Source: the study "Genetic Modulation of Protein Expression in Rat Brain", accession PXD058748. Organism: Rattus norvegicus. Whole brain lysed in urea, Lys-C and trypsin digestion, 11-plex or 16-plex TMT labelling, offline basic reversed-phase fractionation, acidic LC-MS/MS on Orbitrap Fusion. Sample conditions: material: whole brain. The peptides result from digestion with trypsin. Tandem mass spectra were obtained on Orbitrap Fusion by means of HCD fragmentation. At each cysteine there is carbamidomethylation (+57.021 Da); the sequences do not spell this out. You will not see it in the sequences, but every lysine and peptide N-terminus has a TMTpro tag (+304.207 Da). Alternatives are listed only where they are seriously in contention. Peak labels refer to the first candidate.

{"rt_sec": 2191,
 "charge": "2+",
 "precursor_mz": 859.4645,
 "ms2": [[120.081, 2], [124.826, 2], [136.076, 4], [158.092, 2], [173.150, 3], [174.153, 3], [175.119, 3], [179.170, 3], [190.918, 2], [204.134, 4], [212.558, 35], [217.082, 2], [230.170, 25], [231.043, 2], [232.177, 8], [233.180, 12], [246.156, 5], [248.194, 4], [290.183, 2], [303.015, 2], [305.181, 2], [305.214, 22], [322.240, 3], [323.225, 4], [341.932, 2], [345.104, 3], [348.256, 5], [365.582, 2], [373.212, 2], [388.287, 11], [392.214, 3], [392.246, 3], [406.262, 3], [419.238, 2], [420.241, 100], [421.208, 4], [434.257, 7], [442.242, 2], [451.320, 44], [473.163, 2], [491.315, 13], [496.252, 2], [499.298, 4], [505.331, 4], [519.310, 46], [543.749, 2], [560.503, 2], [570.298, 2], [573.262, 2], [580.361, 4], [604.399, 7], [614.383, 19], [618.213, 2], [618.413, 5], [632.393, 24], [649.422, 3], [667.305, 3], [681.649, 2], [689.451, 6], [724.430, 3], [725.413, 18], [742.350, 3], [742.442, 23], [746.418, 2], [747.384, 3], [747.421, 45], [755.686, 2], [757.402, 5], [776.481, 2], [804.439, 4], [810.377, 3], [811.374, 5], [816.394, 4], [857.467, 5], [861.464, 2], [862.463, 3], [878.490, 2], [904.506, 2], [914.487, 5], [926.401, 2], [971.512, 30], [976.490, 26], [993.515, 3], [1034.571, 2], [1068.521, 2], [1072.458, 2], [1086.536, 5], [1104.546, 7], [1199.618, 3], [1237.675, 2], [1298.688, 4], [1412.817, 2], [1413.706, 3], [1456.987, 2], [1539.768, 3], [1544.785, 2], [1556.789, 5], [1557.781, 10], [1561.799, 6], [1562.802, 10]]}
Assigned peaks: y1 +K (451.320), y2 +Y (614.383), y3 +Q (742.442), y4 +D (857.467), y5 +G (914.487), y6 +G (971.512), y7 +D (1086.536), y8 +I (1199.618), y9 +V (1298.688), b1 +D (420.241), b2 +V (519.310), b3 +I (632.393), b4 +D (747.421), b5 +G (804.439), b6 +G (861.464), b7 +D (976.490), b8 +Q (1104.546), y3-H2O (724.430), y3-NH3 (725.413), y7-H2O (1068.521), a1 (392.246), a2 (491.315), a3 (604.399), internal DGGD (345.104), imm(Y) (136.076), whole tag (305.214), b6 isotope (862.463)
Proposed peptides:
* DVIDGGDQYK: secure
Mods: only the fixed ones | Formula: C63[13C]14H122N14[15N]4O25 | Matched intensity: 61% | Bonds covered: 9 of 9 | Source protein: Mitochondrial ribonuclease P catalytic subunit (Prorp, B5DF07) | Order taken from the database: none